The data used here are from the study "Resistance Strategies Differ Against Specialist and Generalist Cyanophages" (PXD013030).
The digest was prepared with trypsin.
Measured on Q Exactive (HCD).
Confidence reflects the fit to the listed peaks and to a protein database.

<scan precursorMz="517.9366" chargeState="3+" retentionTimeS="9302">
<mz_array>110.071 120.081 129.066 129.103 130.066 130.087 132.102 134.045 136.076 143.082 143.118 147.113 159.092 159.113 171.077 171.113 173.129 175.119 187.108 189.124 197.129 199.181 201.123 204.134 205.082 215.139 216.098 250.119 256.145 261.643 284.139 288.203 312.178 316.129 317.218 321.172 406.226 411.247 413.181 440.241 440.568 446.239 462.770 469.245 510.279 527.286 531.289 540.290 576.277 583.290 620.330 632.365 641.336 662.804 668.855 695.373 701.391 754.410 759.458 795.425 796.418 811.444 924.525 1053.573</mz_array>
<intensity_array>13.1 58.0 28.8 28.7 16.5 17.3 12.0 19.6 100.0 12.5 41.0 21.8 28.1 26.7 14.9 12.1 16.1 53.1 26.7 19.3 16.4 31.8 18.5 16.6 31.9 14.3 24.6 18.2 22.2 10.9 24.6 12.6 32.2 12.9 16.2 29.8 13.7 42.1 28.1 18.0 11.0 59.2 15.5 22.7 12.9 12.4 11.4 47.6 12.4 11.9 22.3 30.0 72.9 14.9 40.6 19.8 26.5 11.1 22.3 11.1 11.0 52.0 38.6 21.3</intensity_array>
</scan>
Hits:
#1 AGSPWELGLTEVHR [99%]
Molecular formula: C69H106N20O21
Calculated mass: 1550.7841 Da
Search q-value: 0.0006
Observed mass: 1550.788 Da
Cleavage: one end was not made by the enzyme
Residues whose order the peaks leave open: A1-G2, G8-L9
Fragment annotation: y1 = 175.119 | y2 = 312.178 | y3 = 411.247 | y4 = 540.290 | y5 = 641.336 | y5^2+ = 321.172 | y7 = 811.444 | y7^2+ = 406.226 | y8 = 924.525 | y8^2+ = 462.770 | y9 = 1053.573 | y9^2+ = 527.286 | y10^2+ = 620.330 | y11^2+ = 668.855 | y11^3+ = 446.239 | b2 = 129.066 | b3 = 216.098 | y4-H2O^2+ = 261.643 | int PWE = 413.181 | int PWELG = 583.290 | immonium H = 110.071 | immonium W = 159.092